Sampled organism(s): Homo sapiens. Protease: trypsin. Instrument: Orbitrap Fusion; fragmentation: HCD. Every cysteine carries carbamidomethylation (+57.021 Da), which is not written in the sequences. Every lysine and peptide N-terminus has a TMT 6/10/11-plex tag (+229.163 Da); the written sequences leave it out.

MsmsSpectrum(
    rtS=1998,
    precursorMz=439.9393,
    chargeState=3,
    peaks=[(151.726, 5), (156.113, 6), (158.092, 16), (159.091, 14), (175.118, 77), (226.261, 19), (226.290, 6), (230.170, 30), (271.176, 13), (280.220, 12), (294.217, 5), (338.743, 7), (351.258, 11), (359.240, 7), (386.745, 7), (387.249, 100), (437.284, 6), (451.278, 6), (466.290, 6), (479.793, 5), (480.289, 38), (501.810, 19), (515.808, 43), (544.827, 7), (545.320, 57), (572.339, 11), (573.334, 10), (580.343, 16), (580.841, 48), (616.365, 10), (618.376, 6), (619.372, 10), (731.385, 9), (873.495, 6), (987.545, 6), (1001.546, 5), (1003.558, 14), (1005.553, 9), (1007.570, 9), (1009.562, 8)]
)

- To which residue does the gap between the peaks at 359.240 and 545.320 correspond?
  The observed gap, 186.080, agrees with the residue mass of tryptophan (W), 186.079.

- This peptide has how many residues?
  The peptide is 7 residues long.

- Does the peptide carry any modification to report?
  No, none.

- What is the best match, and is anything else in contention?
  KADWALR
Estimated confidence: confident, 98%

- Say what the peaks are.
  158.09 y1-NH3
159.09 immonium W
175.12 y1
230.17 cleaved tag
271.18 y2-NH3
294.22 b1(2+)
359.24 y3
387.25 b3(2+)
480.29 b4(2+)
515.81 b5(2+)
545.32 y4
731.39 y6

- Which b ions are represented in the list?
  b1, b3, b4 and b5.